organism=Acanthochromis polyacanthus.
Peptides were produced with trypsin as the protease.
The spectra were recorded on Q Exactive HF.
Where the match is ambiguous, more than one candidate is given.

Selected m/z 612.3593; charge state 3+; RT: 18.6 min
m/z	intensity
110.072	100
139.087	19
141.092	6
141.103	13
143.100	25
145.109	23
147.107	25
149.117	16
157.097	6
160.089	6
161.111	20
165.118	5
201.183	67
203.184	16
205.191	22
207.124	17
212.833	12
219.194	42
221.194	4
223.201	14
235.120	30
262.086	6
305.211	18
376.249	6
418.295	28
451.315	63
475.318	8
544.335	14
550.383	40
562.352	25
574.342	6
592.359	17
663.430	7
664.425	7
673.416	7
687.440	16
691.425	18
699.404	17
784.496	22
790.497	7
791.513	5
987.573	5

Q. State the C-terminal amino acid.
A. Lysine [K].

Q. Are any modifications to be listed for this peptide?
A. Yes, this peptide has an iTRAQ 8-plex tag on the N-terminus, oxidation on M6 and an iTRAQ 8-plex tag on K11.

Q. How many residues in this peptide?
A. 11 residues.

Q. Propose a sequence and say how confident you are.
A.
#1 (+304.21)-ISSVVM(+15.99)NPHVK(+304.21) [99%]

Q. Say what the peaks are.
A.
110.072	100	imm. H
139.087	19	?
141.092	6	?
141.103	13	?
143.100	25	?
145.109	23	?
147.107	25	?
149.117	16	?
157.097	6	?
160.089	6	?
161.111	20	?
165.118	5	?
201.183	67	?
203.184	16	?
205.191	22	?
207.124	17	?
212.833	12	?
219.194	42	?
221.194	4	?
223.201	14	?
235.120	30	?
262.086	6	?
305.211	18	cleaved tag
376.249	6	?
418.295	28	b1
451.315	63	y1
475.318	8	?
544.335	14	?
550.383	40	y2
562.352	25	?
574.342	6	b3-H2O
592.359	17	b3
663.430	7	a4
664.425	7	?
673.416	7	b4-H2O
687.440	16	y3
691.425	18	b4
699.404	17	?
784.496	22	y4
790.497	7	b5
791.513	5	?
987.573	5	b7-CH4SO

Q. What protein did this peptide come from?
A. ATP synthase peripheral stalk subunit OSCP, mitochondrial (A0A3Q1GAY3), residues 71 to 81 (shared; other genes: 1).

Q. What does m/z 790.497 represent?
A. At m/z 790.497: b5, corresponding to the first 5 residues (ISSVV), charge 1+.